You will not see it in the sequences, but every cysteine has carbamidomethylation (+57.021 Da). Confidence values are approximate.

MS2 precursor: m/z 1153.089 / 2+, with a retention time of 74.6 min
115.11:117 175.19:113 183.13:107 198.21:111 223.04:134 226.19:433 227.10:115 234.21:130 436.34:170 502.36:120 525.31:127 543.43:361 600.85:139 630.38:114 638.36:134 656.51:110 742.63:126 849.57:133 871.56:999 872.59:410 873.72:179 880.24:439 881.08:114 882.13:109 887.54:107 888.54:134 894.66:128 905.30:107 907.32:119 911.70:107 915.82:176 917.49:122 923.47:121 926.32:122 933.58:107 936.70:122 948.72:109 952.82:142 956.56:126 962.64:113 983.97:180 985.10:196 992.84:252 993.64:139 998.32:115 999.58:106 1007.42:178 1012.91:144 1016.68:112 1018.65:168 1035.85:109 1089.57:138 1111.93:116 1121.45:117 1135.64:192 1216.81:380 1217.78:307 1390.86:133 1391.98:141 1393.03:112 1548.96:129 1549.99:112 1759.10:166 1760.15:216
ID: SYAPQPLGTSSPTFPGSSPLVSK 0.90
Elemental formula: C104H161N25O34; Share of listed intensity explained: 44%; Bond coverage: 10 of 22; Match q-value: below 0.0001; Protein match: non-specific serine/threonine protein kinase (ROP37, A0A125YK14); Taxon: Toxoplasma gondii; Measured neutral mass: 2304.163 Da
Fragment ions: [(234.21, "y2+"), (543.43, "y5+"), (630.38, "y6+"), (871.56, "y9+"), (1018.65, "y10+"), (1216.81, "y12+"), (1390.86, "y14+"), (1548.96, "y16+"), (1759.10, "y18+"), (880.24, "y18++"), (992.84, "y20++"), (1089.57, "b11+"), (223.04, "a2+"), (887.54, "a9+"), (872.59, "y9+ iso1"), (1217.78, "y12+ iso1"), (1391.98, "y14+ iso1"), (1549.99, "y16+ iso1"), (1760.15, "y18+ iso1")]

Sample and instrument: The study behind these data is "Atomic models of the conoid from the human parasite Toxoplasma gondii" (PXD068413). The sample analysed here came from Toxoplasma gondii. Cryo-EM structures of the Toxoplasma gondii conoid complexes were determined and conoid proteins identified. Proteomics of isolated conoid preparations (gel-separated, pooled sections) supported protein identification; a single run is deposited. The peptides come from proteins digested with trypsin. These spectra were measured on Orbitrap Eclipse. Fragments were measured at unit resolution, so match them within 0.5 m/z.